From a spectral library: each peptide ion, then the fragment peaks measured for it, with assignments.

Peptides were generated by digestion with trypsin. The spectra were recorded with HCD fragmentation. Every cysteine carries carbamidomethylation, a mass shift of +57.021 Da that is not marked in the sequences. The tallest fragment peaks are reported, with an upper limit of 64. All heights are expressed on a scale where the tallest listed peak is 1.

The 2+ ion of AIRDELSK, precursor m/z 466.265
BEGIN PEAKS
143.117 0.013
147.076 0.033
147.103 0.020
147.113 0.387 = y1
153.100 0.016
157.133 0.124 = a2
158.091 0.015
171.112 0.037
173.128 0.028
175.071 0.016
175.118 0.033
185.128 0.025 = b2
199.107 0.078
207.112 0.017
213.682 0.015
216.133 0.175 = y2-H2O
217.118 0.017 = y2-NH3
234.123 0.024
234.145 0.478 = y2
242.149 0.023
252.134 0.016
262.150 0.041
270.146 0.038
279.155 0.023
310.815 0.019
335.697 0.129
341.229 0.038 = b3
347.228 0.075 = y3
359.239 0.026
375.235 0.094
384.149 0.027
393.212 0.030 = b7(2+)
417.220 0.084
456.254 0.218 = b4
456.720 0.019
476.271 0.031 = y4
490.261 0.086
516.290 0.034
543.266 0.025
557.304 0.246 = a5
573.301 0.039
585.298 1.000 = b5
587.319 0.102
637.294 0.023
644.343 0.407
648.392 0.023
670.388 0.209 = a6
698.381 0.669 = b6
730.373 0.079 = y6-NH3
747.399 0.045 = y6
755.401 0.094
757.421 0.279 = a7
767.407 0.169 = b7-H2O
785.415 0.422 = b7
802.437 0.041
803.424 0.210
END PEAKS
Assignment confidence: 0.99

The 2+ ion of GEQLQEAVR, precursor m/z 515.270
BEGIN PEAKS
141.066 0.179
141.074 0.021
143.118 0.020 = internal AV-CO
144.401 0.014
145.016 0.013
147.113 0.016
158.092 0.036 = y1-NH3
159.066 0.021
159.076 0.351 = a2
169.060 0.016 = b2-H2O
170.044 0.022
171.113 0.019 = internal AV
175.119 0.364 = y1
187.071 0.381 = b2
196.144 0.023
197.128 0.120
204.097 0.043
214.155 0.045 = internal QL-CO
215.138 0.027
224.139 0.024
225.123 0.026
240.097 0.099 = internal EQ-H2O
241.082 0.033
242.151 0.051 = internal QL
257.161 0.031 = y2-NH3
258.108 0.092 = internal EQ
274.187 0.110 = y2
287.135 0.032 = a3
288.203 0.367
292.660 0.033 = y5-H2O(2+)
297.119 0.048 = b3-H2O
315.130 0.371 = b3
345.224 0.280 = y3
352.198 0.023
353.182 0.093
413.231 0.334 = y7-H2O(2+)
428.214 0.025 = b4
456.260 0.041 = y4-H2O
474.266 0.490 = y4
487.263 0.031
508.098 0.028
567.290 0.048
584.318 0.111 = y5-H2O
585.300 0.205 = y5-NH3
602.325 1.000 = y5
698.388 0.030 = y6-NH3
715.409 0.943 = y6
785.458 0.039
825.459 0.030 = y7-H2O
826.445 0.278 = y7-NH3
843.463 0.423 = y7
902.076 0.025
END PEAKS
Assignment confidence: 0.99

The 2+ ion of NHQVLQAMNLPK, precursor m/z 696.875
BEGIN PEAKS
147.113 0.148 = y1
158.092 0.039
165.069 0.050
175.119 0.066
179.092 0.042
187.072 0.025
207.088 0.045
217.071 0.035
224.114 0.061 = a2
226.155 0.143 = y2-H2O
228.135 0.044 = internal QV
234.100 0.023 = b2-H2O
235.083 0.498 = b2-NH3
244.166 0.866 = y2
246.091 0.039 = internal MN
252.109 1.000 = b2
252.135 0.051
266.125 0.029 = internal HQ
276.105 0.118
294.119 0.034
317.128 0.047 = internal AMN
325.189 0.032 = internal NLP
345.133 0.042
346.114 0.033
357.250 0.062 = y3
362.158 0.119 = b3-H2O
363.139 0.195 = b3-NH3
380.167 0.370 = b3
471.296 0.054 = y4
479.233 0.206 = b4
541.243 0.037
558.276 0.037
633.342 0.035
639.858 0.065 = y11(2+)
654.331 0.050
671.352 0.032
673.370 0.123 = y6
679.858 0.060
686.328 0.037
688.362 0.054 = p-NH3(2+)
720.381 0.118 = b6
774.397 0.195 = b7-NH3
785.397 0.046
791.410 0.206 = b7
801.435 0.041 = y7
841.917 0.052
881.460 0.068
898.474 0.038
907.467 0.056
914.513 0.234 = y8
922.451 0.052 = b8
962.461 0.039
991.476 0.036
1005.533 0.142
1013.578 0.279 = y9
1019.477 0.063 = b9-NH3
1036.507 0.127 = b9
1118.625 0.100
1124.624 0.130 = y10-NH3
1132.570 0.047 = b10-NH3
1141.652 0.242 = y10
1149.595 0.050 = b10
1150.579 0.057
1233.656 0.066
END PEAKS
Assignment confidence: 0.99

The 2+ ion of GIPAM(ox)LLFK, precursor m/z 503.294
BEGIN PEAKS
141.094 0.012
141.102 0.172 = internal PA-CO
143.118 0.828 = a2
147.113 0.233 = y1
158.094 0.016
168.692 0.015
169.098 0.165 = internal PA
171.113 0.095 = b2
173.128 0.017
175.119 0.040
187.709 0.021
201.123 0.026
219.080 0.032 = internal AM(ox)
233.165 0.224 = internal LF-CO
243.095 0.043
252.133 0.051
258.745 0.020
260.995 0.018
261.126 0.029 = internal M(ox)L
261.159 0.049 = internal LF
269.088 0.022
276.170 0.031 = y2-H2O
294.180 0.188 = y2
299.062 0.094
302.160 0.577
310.214 0.032
316.131 0.349 = internal PAM(ox)
316.672 0.025
332.163 0.039 = internal AM(ox)L
337.225 0.031
365.218 0.053
386.242 0.443 = y7-CH4SO(2+)
390.161 0.048
401.224 0.074
407.266 0.092 = y3
415.039 0.023
418.241 1.000 = y7(2+)
429.215 0.334 = internal IPAM(ox)
450.309 0.026
461.490 0.023
478.304 0.163
514.306 0.091
520.350 0.131 = y4
542.301 0.180 = internal PAM(ox)LL
603.386 0.185 = y5-CH4SO
625.369 0.083
667.388 0.172 = y5
674.425 0.246 = y6-CH4SO
689.370 0.051 = internal PAM(ox)LLF
724.408 0.027
738.422 0.441 = y6
771.474 0.362 = y7-CH4SO
835.474 0.329 = y7
837.464 0.029
878.168 0.027
985.925 0.029
END PEAKS
Assignment confidence: 0.99

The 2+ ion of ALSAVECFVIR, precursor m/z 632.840
BEGIN PEAKS
143.117 0.167
147.112 0.261
157.133 0.556 = a2
159.076 0.175
159.091 0.367
161.074 0.073
171.113 0.061
175.119 0.331 = y1
185.129 0.395 = b2
187.071 0.166
189.070 0.453
196.144 0.092
197.129 0.170
200.139 0.058
201.123 0.085
214.155 0.072
215.139 0.065
218.149 0.158
225.123 0.067
249.123 0.249
254.150 0.316 = b3-H2O
258.145 0.088 = internal SAV
262.141 0.067
272.167 0.094
277.118 0.350
288.133 0.092
288.202 0.061 = y2
311.173 0.055
318.112 0.426
319.198 0.570
325.187 0.187 = b4-H2O
351.203 0.083
354.167 0.084
404.215 0.084
418.264 0.174
438.726 0.151
475.290 0.452
534.341 0.139 = y4
609.294 0.055
623.301 0.178
643.350 0.076
661.370 0.518
671.322 0.055
674.312 0.312
694.375 0.357 = y5
708.354 0.088
744.405 0.062
752.358 0.144
762.414 0.743
779.383 0.095
790.377 0.055
821.379 0.072
823.413 1.000 = y6
873.446 0.161
876.443 0.558
918.380 0.070
919.379 0.079
922.481 0.560 = y7
948.493 0.476
993.520 0.319 = y8
1077.540 0.083
1080.551 0.722 = y9
1116.568 0.060
1134.559 0.402
END PEAKS
Assignment confidence: 0.99